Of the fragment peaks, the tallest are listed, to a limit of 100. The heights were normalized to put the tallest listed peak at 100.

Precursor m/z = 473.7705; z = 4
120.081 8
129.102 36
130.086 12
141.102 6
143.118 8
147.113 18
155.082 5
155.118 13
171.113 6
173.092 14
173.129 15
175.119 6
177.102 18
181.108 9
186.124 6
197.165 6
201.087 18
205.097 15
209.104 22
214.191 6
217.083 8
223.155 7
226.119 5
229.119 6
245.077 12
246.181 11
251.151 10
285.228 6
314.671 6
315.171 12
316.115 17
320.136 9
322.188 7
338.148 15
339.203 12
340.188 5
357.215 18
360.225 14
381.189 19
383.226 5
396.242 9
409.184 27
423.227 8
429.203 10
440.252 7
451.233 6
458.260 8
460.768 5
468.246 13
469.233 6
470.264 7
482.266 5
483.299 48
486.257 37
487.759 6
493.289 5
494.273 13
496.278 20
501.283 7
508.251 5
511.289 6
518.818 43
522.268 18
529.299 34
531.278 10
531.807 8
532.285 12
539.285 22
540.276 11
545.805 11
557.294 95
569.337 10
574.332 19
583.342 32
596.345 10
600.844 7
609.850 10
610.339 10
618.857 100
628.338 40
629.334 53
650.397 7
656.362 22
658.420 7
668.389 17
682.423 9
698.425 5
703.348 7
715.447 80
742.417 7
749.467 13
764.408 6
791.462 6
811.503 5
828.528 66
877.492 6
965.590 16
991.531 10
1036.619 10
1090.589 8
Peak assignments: 147.113 (y1 +K), 246.181 (y2 +V), 360.225 (y3 +N), 658.420 (y5 +K(+57.02)L), 715.447 (y6 +G), 828.528 (y7 +L), 965.590 (y8 +H), 483.299 (y8++), 1036.619 (y9 +A), 518.818 (y9++), 583.342 (y10++ +E), 618.857 (y11++ +A), 668.389 (y12++ +V), 357.215 (b3 +KLD), 486.257 (b4 +E), 557.294 (b5 +A), 656.362 (b6 +V), 129.102 (y1-H2O), 130.086 (y1-NH3), 698.425 (y6-NH3), 811.503 (y7-NH3), 574.332 (y10-H2O++), 609.850 (y11-H2O++), 610.339 (y11-NH3++), 339.203 (b3-H2O), 340.188 (b3-NH3), 468.246 (b4-H2O), 469.233 (b4-NH3), 539.285 (b5-H2O), 214.191 (a2), 458.260 (a4), 529.299 (a5), 143.118 (internal AV-CO), 171.113 (internal AV), 173.092 (internal EA-CO), 181.108 (internal AH-CO), 201.087 (internal EA), 209.104 (internal AH), 217.083 (internal DE-CO), 223.155 (internal HL-CO), 229.119 (internal LD), 245.077 (internal DE), 251.151 (internal HL), 316.115 (internal DEA), 320.136 (internal EAH-H2O), 322.188 (internal AHL), 338.148 (internal EAH), 409.184 (internal AEAH), 451.233 (internal EAHL), 493.289 (internal HLGK(+57.02))
Best candidate: KLDEAVAEAHLGK(+57.02)LNVK [likely]
Neutral mass: 1891.053 Da

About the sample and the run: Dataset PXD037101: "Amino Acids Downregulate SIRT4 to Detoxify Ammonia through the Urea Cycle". The sample was prepared from Mus musculus. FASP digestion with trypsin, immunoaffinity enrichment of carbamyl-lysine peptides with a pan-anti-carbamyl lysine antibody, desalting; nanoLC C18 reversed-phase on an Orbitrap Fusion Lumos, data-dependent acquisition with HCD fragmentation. Sample conditions: material: liver; extract: carbamyl-lysine peptide immunoenrichment. Enzyme: trypsin. Spectra from Orbitrap Fusion Lumos, fragmentation method HCD.